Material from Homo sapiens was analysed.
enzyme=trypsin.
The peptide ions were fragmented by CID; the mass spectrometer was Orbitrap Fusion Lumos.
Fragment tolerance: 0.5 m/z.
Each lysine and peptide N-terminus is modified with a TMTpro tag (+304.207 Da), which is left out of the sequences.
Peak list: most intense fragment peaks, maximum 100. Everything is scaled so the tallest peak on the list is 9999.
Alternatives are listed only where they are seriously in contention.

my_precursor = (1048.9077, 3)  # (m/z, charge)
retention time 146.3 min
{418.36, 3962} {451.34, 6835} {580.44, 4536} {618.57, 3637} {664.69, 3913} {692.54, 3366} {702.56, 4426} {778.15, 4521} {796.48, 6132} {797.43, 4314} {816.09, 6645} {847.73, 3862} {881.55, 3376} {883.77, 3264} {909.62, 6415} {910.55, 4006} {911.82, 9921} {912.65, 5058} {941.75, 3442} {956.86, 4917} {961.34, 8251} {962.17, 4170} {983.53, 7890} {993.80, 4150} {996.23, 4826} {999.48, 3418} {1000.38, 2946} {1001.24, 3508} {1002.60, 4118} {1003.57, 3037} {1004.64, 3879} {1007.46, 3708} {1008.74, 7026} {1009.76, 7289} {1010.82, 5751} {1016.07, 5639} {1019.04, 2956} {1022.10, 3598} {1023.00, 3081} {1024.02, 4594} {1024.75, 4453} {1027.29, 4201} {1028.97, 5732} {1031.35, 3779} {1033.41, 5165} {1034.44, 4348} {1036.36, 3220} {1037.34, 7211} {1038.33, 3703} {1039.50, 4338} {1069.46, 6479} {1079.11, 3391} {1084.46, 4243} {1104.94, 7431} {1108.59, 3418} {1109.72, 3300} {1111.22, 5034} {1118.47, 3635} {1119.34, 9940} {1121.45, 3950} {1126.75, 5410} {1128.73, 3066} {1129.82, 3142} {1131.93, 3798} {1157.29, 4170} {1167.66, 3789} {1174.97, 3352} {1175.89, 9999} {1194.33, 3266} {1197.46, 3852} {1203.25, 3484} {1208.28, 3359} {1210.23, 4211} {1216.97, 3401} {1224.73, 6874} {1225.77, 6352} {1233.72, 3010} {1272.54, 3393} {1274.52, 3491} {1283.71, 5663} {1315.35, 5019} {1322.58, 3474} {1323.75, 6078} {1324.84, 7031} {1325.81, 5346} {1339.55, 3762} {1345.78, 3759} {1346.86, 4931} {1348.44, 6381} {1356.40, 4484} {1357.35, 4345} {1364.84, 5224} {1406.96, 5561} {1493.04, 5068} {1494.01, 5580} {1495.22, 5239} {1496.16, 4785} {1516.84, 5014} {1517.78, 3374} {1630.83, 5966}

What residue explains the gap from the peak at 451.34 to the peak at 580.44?
The peaks are 129.10 apart, matching glutamate (E) with residue mass 129.04.

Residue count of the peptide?
Its length is 22 residues.

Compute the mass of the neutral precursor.
By the relation M = (m/z − 1.00728) × 3, M is 3143.701 Da.

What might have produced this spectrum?
LVFFEVSPVSFHQVSEVLSEEK [99%]

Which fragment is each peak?
b13²⁺ or y13²⁺ (911.82), b14²⁺ or y14²⁺ (961.34), y6 (1008.74), y8 (1224.73), y1 (451.34), y5 (909.62), y8 iso1 (1225.77), y4 (796.48), y9 (1323.75), b7 (1126.75), y2 (580.44), y5 iso1 (910.55), b1 (418.36), b15²⁺ (1004.64), b12²⁺ (847.73), y18²⁺ (1167.66)

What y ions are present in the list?
y1, y2, y4, y5, y6, y8, y9 and y18.

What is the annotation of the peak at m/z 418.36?
At m/z 418.36: b1, corresponding to the first residue (L), charge 1+.

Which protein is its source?
Prolyl 3-hydroxylase OGFOD1 (OGFOD1, Q8N543), residues 207 to 228.

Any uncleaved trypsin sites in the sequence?
Missed sites: 0.